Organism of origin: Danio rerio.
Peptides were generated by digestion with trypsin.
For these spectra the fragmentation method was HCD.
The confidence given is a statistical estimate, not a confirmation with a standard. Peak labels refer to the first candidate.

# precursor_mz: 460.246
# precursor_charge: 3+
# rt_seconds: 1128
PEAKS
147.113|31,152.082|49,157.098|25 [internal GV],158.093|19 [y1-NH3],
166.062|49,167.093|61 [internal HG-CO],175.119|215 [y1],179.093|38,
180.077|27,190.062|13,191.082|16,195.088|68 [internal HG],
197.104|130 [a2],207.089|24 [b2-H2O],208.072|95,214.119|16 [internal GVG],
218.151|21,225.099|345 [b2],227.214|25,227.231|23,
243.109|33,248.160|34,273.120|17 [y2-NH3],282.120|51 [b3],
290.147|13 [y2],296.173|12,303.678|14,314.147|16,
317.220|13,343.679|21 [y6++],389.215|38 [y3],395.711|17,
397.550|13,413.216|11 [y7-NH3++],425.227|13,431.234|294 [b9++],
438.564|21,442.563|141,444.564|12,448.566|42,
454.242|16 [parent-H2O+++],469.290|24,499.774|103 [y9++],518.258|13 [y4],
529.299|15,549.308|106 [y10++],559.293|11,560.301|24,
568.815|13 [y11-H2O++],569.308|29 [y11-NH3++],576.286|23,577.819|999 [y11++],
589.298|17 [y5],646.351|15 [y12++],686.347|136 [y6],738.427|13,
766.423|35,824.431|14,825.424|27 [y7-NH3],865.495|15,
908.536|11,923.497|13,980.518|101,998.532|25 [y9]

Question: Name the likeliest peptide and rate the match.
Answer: SHGVGVRPAEVDR, 0.99

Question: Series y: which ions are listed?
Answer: y1, y2, y3, y4, y5, y6, y9, y10, y11 and y12.

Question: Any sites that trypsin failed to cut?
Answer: No, none.

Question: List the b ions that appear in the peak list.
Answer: b2, b3 and b9.

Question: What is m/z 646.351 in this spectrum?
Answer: The peak at m/z 646.351 is y12++: the last 12 residues (HGVGVRPAEVDR), charge 2+.